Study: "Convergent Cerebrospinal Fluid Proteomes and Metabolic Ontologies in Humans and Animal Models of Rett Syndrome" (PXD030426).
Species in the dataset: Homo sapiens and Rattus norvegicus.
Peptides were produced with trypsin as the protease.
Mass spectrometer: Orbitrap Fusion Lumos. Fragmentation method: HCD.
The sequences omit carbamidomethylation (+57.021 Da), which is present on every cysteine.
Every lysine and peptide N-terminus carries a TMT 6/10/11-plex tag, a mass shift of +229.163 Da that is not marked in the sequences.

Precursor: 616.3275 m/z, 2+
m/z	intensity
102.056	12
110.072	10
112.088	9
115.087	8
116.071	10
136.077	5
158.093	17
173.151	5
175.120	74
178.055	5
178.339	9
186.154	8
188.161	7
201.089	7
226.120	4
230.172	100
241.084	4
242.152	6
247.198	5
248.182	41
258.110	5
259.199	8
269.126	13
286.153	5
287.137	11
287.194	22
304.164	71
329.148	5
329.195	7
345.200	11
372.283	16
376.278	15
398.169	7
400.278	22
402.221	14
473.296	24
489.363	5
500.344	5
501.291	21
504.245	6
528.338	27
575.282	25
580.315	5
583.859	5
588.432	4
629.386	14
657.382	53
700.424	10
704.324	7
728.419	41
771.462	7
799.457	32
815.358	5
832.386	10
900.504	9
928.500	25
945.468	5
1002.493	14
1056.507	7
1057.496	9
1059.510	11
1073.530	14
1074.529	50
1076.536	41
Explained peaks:
230.172 → cleaved tag
175.120 → y1
304.164 → y2
657.382 → b4
728.419 → b5
799.457 → b6
528.338 → b3
928.500 → b7
575.282 → y5
400.278 → b2
287.194 → b1
158.093 → y1-NH3
372.283 → a2
629.386 → a4
102.056 → imm. E
287.137 → y2-NH3
832.386 → y7
700.424 → a5
112.088 → imm. R-NH3
900.504 → a7
259.199 → a1
201.089 → internal EA
704.324 → y6
771.462 → a6
504.245 → y4
242.152 → internal LQ
500.344 → a3
286.153 → y2-H2O
815.358 → y7-NH3
329.148 → internal QEA
945.468 → y8
258.110 → internal QE
Best match: GLQEAAEER [almost certain]
Modified residues: only the fixed ones; Monoisotopic mass: 1230.6407 Da; Error: -0.2 ppm; Share of listed intensity explained: 63%; Backbone bonds with an ion: 8 of 8; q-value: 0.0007; Neutral mass: 1230.640 Da; Residues the ladder does not order: none